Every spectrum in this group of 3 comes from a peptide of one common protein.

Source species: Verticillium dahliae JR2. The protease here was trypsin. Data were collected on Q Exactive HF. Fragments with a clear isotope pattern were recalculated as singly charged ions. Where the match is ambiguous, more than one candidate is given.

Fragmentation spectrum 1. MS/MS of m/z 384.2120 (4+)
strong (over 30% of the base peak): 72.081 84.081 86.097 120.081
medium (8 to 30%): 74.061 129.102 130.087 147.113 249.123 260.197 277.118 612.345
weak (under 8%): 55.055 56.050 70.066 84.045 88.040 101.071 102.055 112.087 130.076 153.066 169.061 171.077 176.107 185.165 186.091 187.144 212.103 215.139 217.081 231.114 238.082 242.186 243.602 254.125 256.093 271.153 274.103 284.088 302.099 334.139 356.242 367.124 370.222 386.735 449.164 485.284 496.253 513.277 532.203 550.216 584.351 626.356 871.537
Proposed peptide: FEGDTLVNRIELK
Match confidence: 99%
Other possibilities: none
Ion assignments: imm V (72.08), y_1++ (74.06), imm E-H2O (84.05), imm K-NH3 (84.08), imm L/I (86.10), imm D (88.04), imm E (102.06), imm R-NH3 (112.09), imm F (120.08), y_1-H2O (129.10), y_1-NH3 (130.09), y_1 (147.11), internal TL-CO (187.14), internal TL (215.14), internal DT (217.08), y_2-H2O (242.19), a_2 (249.12), internal GDT-H2O (256.09), y_2 (260.20), internal NR (271.15), internal GDT (274.10), b_2 (277.12), internal EGD-H2O (284.09), internal EGD (302.10), b_3 (334.14), internal VNR (370.22), y_6++ (386.74), b_4 (449.16), internal NRIE (513.28), b_5-H2O (532.20), b_5 (550.22), y_7 (871.54)

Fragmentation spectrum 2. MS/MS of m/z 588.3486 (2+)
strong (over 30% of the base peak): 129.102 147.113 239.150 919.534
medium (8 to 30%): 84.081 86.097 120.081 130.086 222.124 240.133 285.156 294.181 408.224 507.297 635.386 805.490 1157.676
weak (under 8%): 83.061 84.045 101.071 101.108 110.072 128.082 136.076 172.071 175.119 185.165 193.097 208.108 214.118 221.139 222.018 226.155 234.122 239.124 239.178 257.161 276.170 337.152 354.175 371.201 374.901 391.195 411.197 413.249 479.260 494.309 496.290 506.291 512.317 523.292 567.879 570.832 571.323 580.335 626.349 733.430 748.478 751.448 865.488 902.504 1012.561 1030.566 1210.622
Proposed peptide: QKNGIKVNFK
Match confidence: 99%
Other possibilities: none
Ion assignments: imm Q-NH3 (84.05), imm K-NH3 (84.08), imm L/I (86.10), a_1 (101.07), imm K (101.11), imm F (120.08), y_1-H2O (129.10), y_1-NH3 (130.09), y_1 (147.11), internal NG (172.07), internal VN (214.12), b_2-H2O (239.15), b_2-NH3 (240.13), b_2 (257.16), y_2-H2O (276.17), internal NGI (285.16), y_2 (294.18), b_3-NH3 (354.18), b_3 (371.20), y_3-NH3 (391.20), y_3 (408.22), b_4-NH3 (411.20), internal KNGI (413.25), b_9-H2O++ (506.29), y_4 (507.30), b_5-H2O (523.29), y_5 (635.39), y_6 (748.48), b_7-NH3 (751.45), y_7 (805.49), b_8-NH3 (865.49), y_8-NH3 (902.50), y_8 (919.53), b_9-NH3 (1012.56)

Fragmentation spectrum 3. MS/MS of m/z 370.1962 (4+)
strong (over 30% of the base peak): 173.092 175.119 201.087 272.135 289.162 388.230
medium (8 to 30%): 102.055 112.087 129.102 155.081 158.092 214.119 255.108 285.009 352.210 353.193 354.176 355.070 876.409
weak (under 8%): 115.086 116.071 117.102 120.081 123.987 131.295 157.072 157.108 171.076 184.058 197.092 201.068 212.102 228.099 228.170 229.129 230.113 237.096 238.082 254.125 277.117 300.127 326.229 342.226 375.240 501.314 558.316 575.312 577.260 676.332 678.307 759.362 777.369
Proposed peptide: AEVKFEGDTLVNR
Match confidence: 99%
Other possibilities: none
Ion assignments: imm E (102.06), imm R-NH3 (112.09), imm F (120.08), y_1-H2O (157.11), y_1-NH3 (158.09), a_2 (173.09), y_1 (175.12), b_2 (201.09), internal VN (214.12), internal VK (228.17), y_2-NH3 (272.14), internal FE (277.12), y_2 (289.16), internal VKF (375.24), y_3 (388.23), y_4 (501.31), b_8 (876.41)

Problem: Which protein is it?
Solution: Green fluorescent protein (GFP, P42212, Aequorea victoria).

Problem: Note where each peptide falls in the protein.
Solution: AEVKFEGDTLVNR (110-122), FEGDTLVNRIELK (114-126), QKNGIKVNFK (157-166).

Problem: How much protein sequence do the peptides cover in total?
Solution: 11% coverage, from 27 of 238 residues.